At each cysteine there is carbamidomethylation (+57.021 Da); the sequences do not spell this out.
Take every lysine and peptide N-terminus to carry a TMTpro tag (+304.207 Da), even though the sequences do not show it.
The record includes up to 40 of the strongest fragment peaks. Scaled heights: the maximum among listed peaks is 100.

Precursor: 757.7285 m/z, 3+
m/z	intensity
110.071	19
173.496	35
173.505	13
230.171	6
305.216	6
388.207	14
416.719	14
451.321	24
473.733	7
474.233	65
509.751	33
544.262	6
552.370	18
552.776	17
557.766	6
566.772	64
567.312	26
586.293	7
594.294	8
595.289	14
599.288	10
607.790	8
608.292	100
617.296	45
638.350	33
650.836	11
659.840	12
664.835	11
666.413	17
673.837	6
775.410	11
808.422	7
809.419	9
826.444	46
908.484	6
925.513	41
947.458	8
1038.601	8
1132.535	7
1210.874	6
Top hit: FN[Deamidated]AHGDANTIVCNTK
Match confidence: 0.98
Other contenders: none found
Molecular formula: C85[13C]14H157N23[15N]4O31S; Precursor mass error: +1.1 ppm; Backbone bonds with an ion: 13 of 14; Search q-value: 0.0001; From protein: Galectin-1 (Lgals1, P16045); Location: 50-64; Taxon: Mus musculus; Measured neutral mass: 2270.164 Da
Interpreted peaks:
608.292,b9-H2O(2+)
474.233,b6(2+)
566.772,b8(2+)
826.444,y4
617.296,b9(2+)
925.513,y5
509.751,b7(2+)
638.350,b3
567.312,b2
451.321,y1
110.071,immonium H
552.370,y2
666.413,y3
416.719,b5(2+)
388.207,b4(2+)
775.410,b4
664.835,b10-H2O(2+)
809.419,y4-NH3
947.458,b6
1038.601,y6
1132.535,b8
557.766,b8-H2O(2+)
305.216,whole tag
673.837,b10(2+)
908.484,y5-NH3

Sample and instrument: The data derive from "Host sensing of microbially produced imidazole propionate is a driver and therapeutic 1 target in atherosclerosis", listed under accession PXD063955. The biological source of the sample is Mus musculus. The peptides come from proteins digested with trypsin. The instrument was Orbitrap Fusion, and the fragmentation method was HCD.